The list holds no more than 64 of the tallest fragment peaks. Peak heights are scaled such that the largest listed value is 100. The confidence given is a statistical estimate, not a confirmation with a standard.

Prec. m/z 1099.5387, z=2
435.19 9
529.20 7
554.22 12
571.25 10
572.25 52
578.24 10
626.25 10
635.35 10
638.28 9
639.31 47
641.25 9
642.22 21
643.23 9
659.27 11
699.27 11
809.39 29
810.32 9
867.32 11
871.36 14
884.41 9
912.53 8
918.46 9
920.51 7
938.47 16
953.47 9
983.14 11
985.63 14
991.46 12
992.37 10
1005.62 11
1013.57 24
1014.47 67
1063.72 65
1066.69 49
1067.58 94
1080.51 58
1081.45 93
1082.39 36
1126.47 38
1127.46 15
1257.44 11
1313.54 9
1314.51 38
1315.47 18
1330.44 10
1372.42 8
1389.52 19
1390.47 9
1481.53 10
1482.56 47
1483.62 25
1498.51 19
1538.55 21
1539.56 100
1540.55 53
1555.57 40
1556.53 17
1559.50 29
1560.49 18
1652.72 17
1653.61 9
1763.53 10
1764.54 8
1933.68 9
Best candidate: GIGM[Oxidation]GNIGPAGMGMEGIGFGINK[Label:2H(4)]
ID confidence: 99%
Alternative assignments: none found
Mods: oxidation on M4 and a SILAC label on K23 | Calculated monoisotopic mass: 2197.0632 Da | Precursor mass error: -0.1 ppm | Bonds covered: 13 of 22 | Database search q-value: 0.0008 | Protein: Heterogeneous nuclear ribonucleoprotein M (HNRNPM, P52272) | Residues: 323-345 | Taxon: Homo sapiens | Measured neutral mass: 2197.063 Da | Order not shown by the fragments: G1-I2, G3-M4, G5-N6, P9-A10, G13-M14, G16-I17, G18-F19, G20-I21, N22-K23
Ions assigned:
| m/z | ion |
|---|---|
| 435.19 | y4+ |
| 529.20 | b6-NH3+ |
| 639.31 | y6+ |
| 641.25 | b7-H2O+ |
| 642.22 | b7-NH3+ |
| 643.23 | b7-NH3+ M+1 |
| 659.27 | b7+ |
| 699.27 | b8-NH3+ |
| 809.39 | y8+ |
| 810.32 | y8+ M+1 |
| 867.32 | b10-NH3+ |
| 884.41 | b10+ |
| 912.53 | y19++ |
| 920.51 | y9-H2O+ |
| 938.47 | y9+ |
| 1014.47 | y21++ |
| 1126.47 | y11+ |
| 1127.46 | y11+ M+1 |
| 1257.44 | y12+ |
| 1314.51 | y13+ |
| 1315.47 | y13+ M+1 |
| 1372.42 | b15-NH3+ |
| 1389.52 | b15+ |
| 1390.47 | b15+ M+1 |
| 1482.56 | y15+ |
| 1483.62 | y15+ M+1 |
| 1539.56 | y16+ |
| 1540.55 | y16+ M+1 |
| 1559.50 | b17+ |
| 1560.49 | b17+ M+1 |
| 1652.72 | y17+ |
| 1653.61 | y17+ M+1 |
| 1763.53 | b19+ |
| 1764.54 | b19+ M+1 |
| 1933.68 | b21+ |

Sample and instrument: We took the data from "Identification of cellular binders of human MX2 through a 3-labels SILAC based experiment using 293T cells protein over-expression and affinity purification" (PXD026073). Origin (species): Homo sapiens. Recorded for this sample: strain: 293T; material: cell lysate; extract: streptavidin affinity purification. Digest: trypsin. MS used: LTQ Orbitrap Velos. Fragment masses are of low resolution, good to about 0.5 m/z.